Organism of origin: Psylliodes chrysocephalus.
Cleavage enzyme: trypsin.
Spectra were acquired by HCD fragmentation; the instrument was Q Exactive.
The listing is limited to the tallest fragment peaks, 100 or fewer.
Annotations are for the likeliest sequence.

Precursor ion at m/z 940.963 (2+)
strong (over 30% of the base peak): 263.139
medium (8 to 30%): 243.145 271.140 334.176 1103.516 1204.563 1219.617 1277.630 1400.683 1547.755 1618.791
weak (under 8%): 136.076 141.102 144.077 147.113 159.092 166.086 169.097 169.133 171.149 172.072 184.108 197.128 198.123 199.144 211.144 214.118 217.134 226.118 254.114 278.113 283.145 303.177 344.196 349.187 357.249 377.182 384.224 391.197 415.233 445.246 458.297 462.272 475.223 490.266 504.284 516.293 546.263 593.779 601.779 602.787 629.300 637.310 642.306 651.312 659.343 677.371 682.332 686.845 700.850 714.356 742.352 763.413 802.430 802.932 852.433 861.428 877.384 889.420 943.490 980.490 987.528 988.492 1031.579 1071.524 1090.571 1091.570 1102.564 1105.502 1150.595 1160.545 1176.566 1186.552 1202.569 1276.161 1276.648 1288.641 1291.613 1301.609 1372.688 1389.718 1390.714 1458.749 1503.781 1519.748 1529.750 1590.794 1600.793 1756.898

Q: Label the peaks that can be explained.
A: y1 +F (166.086); y2 +P (263.139); y3 +A (334.176); y6 +PVF (677.371); y11 (1276.648); b2 +VV (199.144); b7 (742.352); b8 +F (889.420); b9 +V (988.492); b10 +D (1103.516); b11 +T (1204.563); b11++ (602.787); b12 +P (1301.609); b12++ (651.312); b13 +V (1400.683); b13++ (700.850); b14 +F (1547.755); b15 +A (1618.791); b11-H2O (1186.552); b11-H2O++ (593.779); b12-H2O++ (642.306); b14-H2O (1529.750); b15-H2O (1600.793); a2 (171.149); a7 (714.356); a8 (861.428); a11 (1176.566); a13 (1372.688); a15 (1590.794); AP-CO internal (141.102); AP internal (169.097); PV-CO internal (169.133); PV internal (197.128); GYG internal (278.113); PVF internal (344.196); PVFA internal (415.233); TPVF internal (445.246); immonium Y (136.076)

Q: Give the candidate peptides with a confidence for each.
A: VVEGYGHFVDTPVFAPF
Reliability: 0.99
Other possibilities: none found

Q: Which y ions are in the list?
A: y1, y2, y3, y6 and y11.

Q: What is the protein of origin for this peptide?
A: dihydropyrimidinase (PSYICH_LOCUS6754, A0A9P0CP27), residues 499 to 515.

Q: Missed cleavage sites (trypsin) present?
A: There are none.

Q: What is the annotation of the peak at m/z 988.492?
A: Peak at m/z 988.492, assigned b9: the first 9 residues (VVEGYGHFV), charge 1+.